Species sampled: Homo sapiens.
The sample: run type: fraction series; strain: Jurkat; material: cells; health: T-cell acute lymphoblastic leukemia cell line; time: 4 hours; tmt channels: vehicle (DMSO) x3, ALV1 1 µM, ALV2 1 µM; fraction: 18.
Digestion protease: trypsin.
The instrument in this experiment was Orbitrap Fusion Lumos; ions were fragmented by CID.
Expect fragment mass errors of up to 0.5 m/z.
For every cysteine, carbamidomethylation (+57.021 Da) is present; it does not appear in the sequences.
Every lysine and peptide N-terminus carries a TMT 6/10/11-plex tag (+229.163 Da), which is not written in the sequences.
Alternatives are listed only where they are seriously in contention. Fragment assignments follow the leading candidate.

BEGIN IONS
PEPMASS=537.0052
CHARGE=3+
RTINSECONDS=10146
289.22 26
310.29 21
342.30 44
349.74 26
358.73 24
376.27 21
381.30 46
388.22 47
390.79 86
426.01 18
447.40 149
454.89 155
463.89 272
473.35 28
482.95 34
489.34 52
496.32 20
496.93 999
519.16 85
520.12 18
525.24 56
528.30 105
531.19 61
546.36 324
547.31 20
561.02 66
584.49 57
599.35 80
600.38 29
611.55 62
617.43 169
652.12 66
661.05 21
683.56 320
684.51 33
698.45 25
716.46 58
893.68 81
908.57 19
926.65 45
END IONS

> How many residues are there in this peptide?
Number of residues: 13.

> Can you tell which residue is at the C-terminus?
Arginine [R].

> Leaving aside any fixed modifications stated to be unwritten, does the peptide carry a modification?
No, none.

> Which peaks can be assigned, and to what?
289.22 (y_2), 358.73 (y_7^2), 388.22 (y_3), 390.79 (b_5^2), 447.40 (b_6^2), 454.89 (y_9-18^2), 463.89 (y_9^2), 489.34 (y_4), 496.93 (b_7^2), 528.30 (y_5-18), 546.36 (y_5), 547.31 (y_5 isotope), 561.02 (b_9^2), 584.49 (b_3), 599.35 (y_6-18), 611.55 (b_10^2), 617.43 (y_6), 652.12 (b_11-18^2), 661.05 (b_11^2), 683.56 (b_4), 684.51 (b_4 isotope), 698.45 (y_7-18), 716.46 (y_7), 893.68 (b_6), 926.65 (y_9)

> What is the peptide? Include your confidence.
{"LLQVPLVAGTVNR": "very strong"}